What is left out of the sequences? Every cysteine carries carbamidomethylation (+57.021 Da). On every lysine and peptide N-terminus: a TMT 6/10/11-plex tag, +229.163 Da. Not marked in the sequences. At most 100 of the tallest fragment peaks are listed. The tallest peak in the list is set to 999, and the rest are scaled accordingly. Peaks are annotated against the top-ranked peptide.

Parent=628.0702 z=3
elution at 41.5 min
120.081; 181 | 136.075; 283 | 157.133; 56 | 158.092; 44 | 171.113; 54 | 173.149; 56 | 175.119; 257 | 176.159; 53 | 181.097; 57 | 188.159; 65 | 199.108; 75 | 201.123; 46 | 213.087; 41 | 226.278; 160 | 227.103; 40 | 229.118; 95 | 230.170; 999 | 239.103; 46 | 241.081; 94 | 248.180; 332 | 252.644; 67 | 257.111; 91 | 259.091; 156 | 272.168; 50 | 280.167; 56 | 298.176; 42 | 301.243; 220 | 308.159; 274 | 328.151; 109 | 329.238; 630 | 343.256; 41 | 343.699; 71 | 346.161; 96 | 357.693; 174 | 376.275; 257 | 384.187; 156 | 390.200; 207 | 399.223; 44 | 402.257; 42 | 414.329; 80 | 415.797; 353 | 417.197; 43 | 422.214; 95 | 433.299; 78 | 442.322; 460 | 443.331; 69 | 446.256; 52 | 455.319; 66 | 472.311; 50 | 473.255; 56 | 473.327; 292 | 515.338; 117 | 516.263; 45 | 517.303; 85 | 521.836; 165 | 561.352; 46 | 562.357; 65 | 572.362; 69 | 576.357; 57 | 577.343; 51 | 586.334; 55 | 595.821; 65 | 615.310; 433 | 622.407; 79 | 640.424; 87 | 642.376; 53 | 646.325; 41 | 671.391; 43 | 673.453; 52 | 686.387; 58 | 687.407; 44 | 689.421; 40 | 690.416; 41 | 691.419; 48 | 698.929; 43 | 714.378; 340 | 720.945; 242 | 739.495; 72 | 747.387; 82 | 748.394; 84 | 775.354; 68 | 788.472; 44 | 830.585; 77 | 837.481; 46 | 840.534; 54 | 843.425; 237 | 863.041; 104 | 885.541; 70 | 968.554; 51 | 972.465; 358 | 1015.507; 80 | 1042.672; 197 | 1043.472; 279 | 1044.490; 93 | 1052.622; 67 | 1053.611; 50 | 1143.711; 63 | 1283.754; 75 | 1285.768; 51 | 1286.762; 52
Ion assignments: y1 +K at 376.275, y2 +P at 473.327, y3 +K at 830.585, y3 2+ at 415.797, y5 +PD at 1042.672, y5 2+ at 521.836, y6 +T at 1143.711, y6 2+ at 572.362, y9 2+ +PTV at 720.945, b1 +V at 329.238, b2 +I at 442.322, b4 +PT at 640.424, b5 +V at 739.495, b6 +T at 840.534, b8 +PD at 1052.622, y2-H2O at 455.319, a1 at 301.243, a2 at 414.329, int PTV-H2O at 280.167, int PTV at 298.176, int PTVT at 399.223, int TPDK at 671.391, whole tag at 230.170
Match: VIPTVTPDKPK
Assignment confidence: 99%
Modified residues: only the fixed ones | Chemical formula: C79[13C]12H155N16[15N]3O22 | Monoisotopic mass: 1881.1908 Da | Precursor error: -1.1 ppm | Explained intensity: 38% | Bonds covered: 8 of 10 | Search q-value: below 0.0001 | From protein: Zinc finger protein 318 (ZNF318, Q5VUA4) | Measured neutral mass: 1881.189 Da | Residues whose order the peaks leave open: P3-T4, P7-D8

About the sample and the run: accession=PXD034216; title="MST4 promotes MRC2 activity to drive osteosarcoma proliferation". This one is from Homo sapiens. Recorded for this sample: strain: SaOS-2; material: osteosarcoma cells; tmt mix: MST4 overexpression and empty vector control, three replicates each. Proteins were subjected to digestion with trypsin. The peptide ions were fragmented by HCD; the mass spectrometer was Orbitrap Fusion.